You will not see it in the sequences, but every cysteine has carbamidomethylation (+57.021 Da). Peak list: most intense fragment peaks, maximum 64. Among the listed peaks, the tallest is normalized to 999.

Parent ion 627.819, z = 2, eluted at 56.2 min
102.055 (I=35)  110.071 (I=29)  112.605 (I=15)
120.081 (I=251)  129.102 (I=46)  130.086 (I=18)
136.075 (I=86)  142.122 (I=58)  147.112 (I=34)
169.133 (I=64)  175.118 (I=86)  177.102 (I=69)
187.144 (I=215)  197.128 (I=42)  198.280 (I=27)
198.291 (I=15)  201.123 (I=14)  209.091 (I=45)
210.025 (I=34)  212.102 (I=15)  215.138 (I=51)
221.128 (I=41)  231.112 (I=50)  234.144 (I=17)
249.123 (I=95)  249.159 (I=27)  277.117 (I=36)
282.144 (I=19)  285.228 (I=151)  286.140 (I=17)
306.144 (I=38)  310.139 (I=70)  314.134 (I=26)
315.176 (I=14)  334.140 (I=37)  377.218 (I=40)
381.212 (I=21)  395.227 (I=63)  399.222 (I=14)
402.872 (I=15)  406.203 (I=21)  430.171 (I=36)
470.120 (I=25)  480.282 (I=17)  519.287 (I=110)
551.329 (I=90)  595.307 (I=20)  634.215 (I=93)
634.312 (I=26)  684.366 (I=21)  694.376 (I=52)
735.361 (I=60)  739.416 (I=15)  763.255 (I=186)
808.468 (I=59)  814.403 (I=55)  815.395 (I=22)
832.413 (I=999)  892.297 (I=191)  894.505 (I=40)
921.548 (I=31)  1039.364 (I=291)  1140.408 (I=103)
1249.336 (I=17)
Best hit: (-17.03)-QPTIPTDISGSR - 0.99
Modified residues: cyclisation to pyroglutamate on the N-terminus
Intensity explained: 33%
Backbone bonds with an ion: 8 of 11
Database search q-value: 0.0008
Protein match: Laminin subunit alpha-1 (A0A5K4FDV5)
Residues: 675-686
Organism: Schistosoma mansoni
Labelled peaks: 175.118 y1, 209.091 b2, 282.144 a3, 310.139 b3, 314.134 int(PTD), 406.203 y4, 519.287 y5, 634.312 y6, 735.361 y7, 814.403 y8-18, 832.413 y8

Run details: Taxonomy: Schistosoma mansoni. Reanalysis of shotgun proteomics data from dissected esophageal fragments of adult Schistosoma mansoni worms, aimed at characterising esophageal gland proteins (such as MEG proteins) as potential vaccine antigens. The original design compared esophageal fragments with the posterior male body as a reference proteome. Recorded for this sample: material: esophageal fragment of adult worm; time: adult, 45 days after mouse infection. The digesting enzyme was trypsin. Tandem mass spectra were obtained on Q Exactive HF.